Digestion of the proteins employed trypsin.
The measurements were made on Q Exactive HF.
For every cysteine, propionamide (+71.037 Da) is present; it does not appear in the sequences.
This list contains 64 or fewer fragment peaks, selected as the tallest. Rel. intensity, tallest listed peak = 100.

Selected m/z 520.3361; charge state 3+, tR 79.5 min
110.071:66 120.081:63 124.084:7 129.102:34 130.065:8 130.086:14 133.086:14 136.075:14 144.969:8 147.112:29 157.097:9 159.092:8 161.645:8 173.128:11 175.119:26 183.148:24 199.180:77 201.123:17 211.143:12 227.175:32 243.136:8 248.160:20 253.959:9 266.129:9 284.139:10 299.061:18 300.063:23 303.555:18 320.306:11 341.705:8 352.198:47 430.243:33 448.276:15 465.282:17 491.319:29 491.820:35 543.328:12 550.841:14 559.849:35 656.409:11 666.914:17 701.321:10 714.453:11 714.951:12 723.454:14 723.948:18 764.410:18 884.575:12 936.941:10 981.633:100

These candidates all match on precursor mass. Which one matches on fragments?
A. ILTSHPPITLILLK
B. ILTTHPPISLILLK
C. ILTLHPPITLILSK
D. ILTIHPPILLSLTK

D (ILTIHPPILLSLTK). b and y ions with a match: 4 for A, 4 for B, 8 for C and 10 for D.

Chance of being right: 99%
Peak identities:
y9: 981.633
a2: 199.180
Imm-H: 110.071
internal TIH: 352.198
y9++ isotope: 491.820
y10++: 559.849
y1-H2O: 129.102
b2: 227.175
y9++: 491.319
y1: 147.112
internal PI-CO: 183.148
y2: 248.160
internal LS: 201.123
y12++: 666.914
internal LTIH: 465.282
y4: 448.276
y10-H2O++: 550.841
y1-NH3: 130.086
y13++: 723.454
y13-H2O++ isotope: 714.951
internal PI: 211.143
y8: 884.575
y13-H2O++: 714.453
internal LS-CO: 173.128